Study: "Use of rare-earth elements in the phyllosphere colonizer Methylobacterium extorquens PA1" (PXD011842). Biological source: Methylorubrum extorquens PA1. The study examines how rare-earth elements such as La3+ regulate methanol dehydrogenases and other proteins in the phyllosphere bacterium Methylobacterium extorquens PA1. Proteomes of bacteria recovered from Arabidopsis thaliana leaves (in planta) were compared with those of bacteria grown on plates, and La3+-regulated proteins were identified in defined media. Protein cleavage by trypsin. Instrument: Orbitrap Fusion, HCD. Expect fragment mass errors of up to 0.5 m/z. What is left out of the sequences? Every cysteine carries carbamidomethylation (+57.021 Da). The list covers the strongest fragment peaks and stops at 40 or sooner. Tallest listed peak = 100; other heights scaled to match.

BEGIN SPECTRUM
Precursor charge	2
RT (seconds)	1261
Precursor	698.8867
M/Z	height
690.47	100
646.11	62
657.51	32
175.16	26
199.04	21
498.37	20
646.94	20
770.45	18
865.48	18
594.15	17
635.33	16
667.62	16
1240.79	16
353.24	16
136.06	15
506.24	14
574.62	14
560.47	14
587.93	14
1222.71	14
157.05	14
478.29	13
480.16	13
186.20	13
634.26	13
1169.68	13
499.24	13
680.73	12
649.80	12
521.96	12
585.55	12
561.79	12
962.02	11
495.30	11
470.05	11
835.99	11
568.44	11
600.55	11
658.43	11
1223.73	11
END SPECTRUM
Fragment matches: y1 +R = 175.16 | y11 = 1169.68 | y11²⁺ = 585.55 | y12 +A = 1240.79 | b5 = 495.30 | b12 = 1222.71 | y1-H2O = 157.05 | b5-NH3 = 478.29 | b12 13C = 1223.73
Best hit: RAPAVVIQGSNER (very strong)
Monoisotopic mass: 1395.7583 Da; Precursor mass error: +0.4 ppm; Protein: Histidine--tRNA ligase (hisS, A0AAX3WJ73); Protein's organism: Methylorubrum extorquens; Order taken from the database: P3-V5, V6-E12